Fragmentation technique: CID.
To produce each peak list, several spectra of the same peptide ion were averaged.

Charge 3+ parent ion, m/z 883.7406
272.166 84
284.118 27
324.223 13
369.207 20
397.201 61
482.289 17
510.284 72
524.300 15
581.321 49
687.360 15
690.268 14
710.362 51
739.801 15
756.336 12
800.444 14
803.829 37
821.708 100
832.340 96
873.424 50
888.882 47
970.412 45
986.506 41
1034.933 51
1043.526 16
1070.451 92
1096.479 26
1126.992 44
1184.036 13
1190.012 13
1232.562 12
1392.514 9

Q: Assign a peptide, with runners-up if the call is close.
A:
  DAPIIAEYLGGAVNC[Carbamidomethyl]DAYHMTDPR (prob. 99%)

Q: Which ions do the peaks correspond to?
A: y2 = 272.166 | b3 = 284.118 | int PII = 324.223 | a4 = 369.207 | b4 = 397.201 | a5 = 482.289 | b5 = 510.284 | int PIIAE = 524.300 | b6 = 581.321 | int PIIAEY = 687.360 | y11(2+) = 690.268 | b7 = 710.362 | y12(2+) = 739.801 | y6 = 756.336 | y14(2+) = 803.829 | y22(3+) = 821.708 | y15(2+) = 832.340 | b8 = 873.424 | y16(2+) = 888.882 | y17(2+) = 970.412 | b9 = 986.506 | y18(2+) = 1034.933 | b10 = 1043.526 | y19(2+) = 1070.451 | y20(2+) = 1126.992